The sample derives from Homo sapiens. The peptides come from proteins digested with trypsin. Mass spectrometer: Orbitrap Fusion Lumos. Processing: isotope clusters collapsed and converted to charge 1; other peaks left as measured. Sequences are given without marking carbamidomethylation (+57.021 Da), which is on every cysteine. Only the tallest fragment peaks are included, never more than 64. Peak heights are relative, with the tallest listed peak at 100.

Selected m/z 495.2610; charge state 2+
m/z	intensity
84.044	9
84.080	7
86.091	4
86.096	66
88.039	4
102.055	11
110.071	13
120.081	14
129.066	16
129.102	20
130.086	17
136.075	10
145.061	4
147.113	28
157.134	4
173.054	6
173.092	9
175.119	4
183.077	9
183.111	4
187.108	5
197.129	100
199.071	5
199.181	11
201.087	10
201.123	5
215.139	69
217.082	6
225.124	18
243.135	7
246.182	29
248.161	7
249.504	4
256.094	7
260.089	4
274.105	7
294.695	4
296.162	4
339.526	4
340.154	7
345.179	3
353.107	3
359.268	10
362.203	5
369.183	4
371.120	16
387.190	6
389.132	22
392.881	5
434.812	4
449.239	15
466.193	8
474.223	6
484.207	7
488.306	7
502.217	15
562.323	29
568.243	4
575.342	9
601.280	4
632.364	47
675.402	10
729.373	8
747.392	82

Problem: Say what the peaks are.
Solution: y1 147.113, y2 246.182, y3 359.268, y4 488.306, y5 575.342, y6 632.364, y7 747.392, b2 243.135, b5 502.217, y1-H2O 129.102, y1-NH3 130.086, b2-H2O 225.124, b3-H2O 340.154, b5-H2O 484.207, a1 102.055, a2 215.139, a5 474.223, GS internal 145.061, SE-H2O internal 199.071, SE internal 217.082, GSE-H2O internal 256.094, DGS internal 260.089, GSE internal 274.105, GSEI internal 387.190, DGSE internal 389.132, E-H2O immonium 84.044, K-NH3 immonium 84.080, L/I immonium 86.096, D immonium 88.039

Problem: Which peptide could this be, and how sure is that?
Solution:
1. EIDGSEIVK	0.99

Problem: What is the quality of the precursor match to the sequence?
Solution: That is an error of -0.2 ppm, since the calculated m/z is 495.2611.

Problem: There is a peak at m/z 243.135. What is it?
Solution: Peak at m/z 243.135, assigned b2: the first 2 residues (EI), charge 1+.